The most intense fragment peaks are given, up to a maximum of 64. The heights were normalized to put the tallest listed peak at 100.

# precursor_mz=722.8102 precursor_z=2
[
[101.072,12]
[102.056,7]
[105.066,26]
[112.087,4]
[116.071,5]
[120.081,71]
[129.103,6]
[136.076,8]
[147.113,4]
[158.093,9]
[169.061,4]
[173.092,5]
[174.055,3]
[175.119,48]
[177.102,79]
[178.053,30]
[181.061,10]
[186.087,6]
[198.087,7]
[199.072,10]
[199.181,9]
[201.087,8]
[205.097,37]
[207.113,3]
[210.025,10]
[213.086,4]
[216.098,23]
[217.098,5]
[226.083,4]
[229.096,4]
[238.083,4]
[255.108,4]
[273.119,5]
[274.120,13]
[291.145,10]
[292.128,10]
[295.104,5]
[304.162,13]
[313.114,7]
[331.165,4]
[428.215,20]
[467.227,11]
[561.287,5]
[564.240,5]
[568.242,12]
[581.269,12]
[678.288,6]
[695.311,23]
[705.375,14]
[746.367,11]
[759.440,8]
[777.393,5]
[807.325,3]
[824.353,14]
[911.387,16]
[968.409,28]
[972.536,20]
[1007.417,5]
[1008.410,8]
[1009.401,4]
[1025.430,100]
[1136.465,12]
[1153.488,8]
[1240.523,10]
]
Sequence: GFSQGGSENNYER
Est. probability: 0.99
Theoretical neutral mass: 1443.6015 Da; Explained intensity: 70%; Bonds covered: 11 of 12; Protein: ATP-dependent Clp protease ATP-binding subunit ClpC1 (clpC1, A0R574); Measured neutral mass: 1443.606 Da; Residues whose order the peaks leave open: G1-F2
Assigned peaks:
[
[101.072,12] "immonium Q"
[102.056,7] "immonium E"
[105.066,26] "?"
[112.087,4] "immonium R-NH3"
[116.071,5] "?"
[120.081,71] "immonium F"
[129.103,6] "?"
[136.076,8] "immonium Y"
[147.113,4] "?"
[158.093,9] "y(1)-NH3"
[169.061,4] "?"
[173.092,5] "?"
[174.055,3] "?"
[175.119,48] "y(1)"
[177.102,79] "a(2)"
[178.053,30] "?"
[181.061,10] "?"
[186.087,6] "int(QG)"
[198.087,7] "int(SQ-H2O)"
[199.072,10] "?"
[199.181,9] "?"
[201.087,8] "?"
[205.097,37] "b(2)"
[207.113,3] "?"
[210.025,10] "?"
[213.086,4] "?"
[216.098,23] "int(SQ)"
[217.098,5] "?"
[226.083,4] "?"
[229.096,4] "int(NN)"
[238.083,4] "?"
[255.108,4] "int(SQG-H2O)"
[273.119,5] "int(SQG)"
[274.120,13] "b(3)-H2O"
[291.145,10] "?"
[292.128,10] "b(3)"
[295.104,5] "?"
[304.162,13] "y(2)"
[313.114,7] "?"
[331.165,4] "?"
[428.215,20] "?"
[467.227,11] "y(3)"
[561.287,5] "?"
[564.240,5] "y(4)-NH3"
[568.242,12] "y(10)-H2O++"
[581.269,12] "y(4)"
[678.288,6] "y(5)-NH3"
[695.311,23] "y(5)"
[705.375,14] "?"
[746.367,11] "?"
[759.440,8] "?"
[777.393,5] "?"
[807.325,3] "y(6)-NH3"
[824.353,14] "y(6)"
[911.387,16] "y(7)"
[968.409,28] "y(8)"
[972.536,20] "?"
[1007.417,5] "y(9)-H2O"
[1008.410,8] "y(9)-NH3"
[1009.401,4] "?"
[1025.430,100] "y(9)"
[1136.465,12] "y(10)-NH3"
[1153.488,8] "y(10)"
[1240.523,10] "y(11)"
]

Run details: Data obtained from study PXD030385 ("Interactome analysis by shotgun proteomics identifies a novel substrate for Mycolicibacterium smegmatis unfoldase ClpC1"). Sample origin: Mycolicibacterium smegmatis MC2 155. Conditions of this sample: strain: MC2155; treatment: anti-FLAG co-immunoprecipitation. Proteins were cut into peptides with trypsin. Run on Q Exactive.